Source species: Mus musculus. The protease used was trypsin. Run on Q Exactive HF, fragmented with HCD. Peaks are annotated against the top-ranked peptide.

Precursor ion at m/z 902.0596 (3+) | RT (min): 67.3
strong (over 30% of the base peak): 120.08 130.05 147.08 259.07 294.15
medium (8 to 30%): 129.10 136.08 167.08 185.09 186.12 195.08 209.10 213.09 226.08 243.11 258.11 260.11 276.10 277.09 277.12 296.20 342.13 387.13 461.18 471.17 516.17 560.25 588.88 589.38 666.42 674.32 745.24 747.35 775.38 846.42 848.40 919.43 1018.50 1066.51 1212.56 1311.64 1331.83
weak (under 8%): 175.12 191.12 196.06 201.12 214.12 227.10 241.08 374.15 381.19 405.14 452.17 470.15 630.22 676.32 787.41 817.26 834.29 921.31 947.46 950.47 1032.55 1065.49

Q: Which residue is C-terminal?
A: Residue: glutamine (Q).

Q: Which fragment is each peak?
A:
* 120.08 = Imm-F
* 130.05 = y1-NH3
* 136.08 = Imm-Y
* 147.08 = y1
* 186.12 = int. NV-CO
* 209.10 = int. HA
* 213.09 = b2-CH4SO
* 214.12 = int. NV
* 243.11 = int. QN
* 258.11 = int. QE
* 259.07 = b2-H2O
* 260.11 = int. MQ
* 276.10 = int. M[Oxidation]Q
* 277.09 = b2
* 277.12 = y2-NH3
* 294.15 = y2
* 374.15 = int. MQN
* 381.19 = int. HATA
* 387.13 = b3-H2O
* 405.14 = b3
* 461.18 = int. SMQN
* 516.17 = b4-H2O
* 630.22 = b5-H2O
* 674.32 = y6
* 745.24 = b6-H2O
* 787.41 = y7
* 817.26 = b7-NH3
* 834.29 = b7
* 921.31 = b8
* 950.47 = y8
* 1065.49 = y9
* 1212.56 = y10
* 1311.64 = y11

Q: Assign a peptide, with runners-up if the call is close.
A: EM[Oxidation]QENDASMQNVVFDYLHATAFQ
Match confidence: 99%

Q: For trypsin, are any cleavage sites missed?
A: Count: 0.

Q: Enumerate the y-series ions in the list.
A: y1, y2, y6, y7, y8, y9, y10 and y11.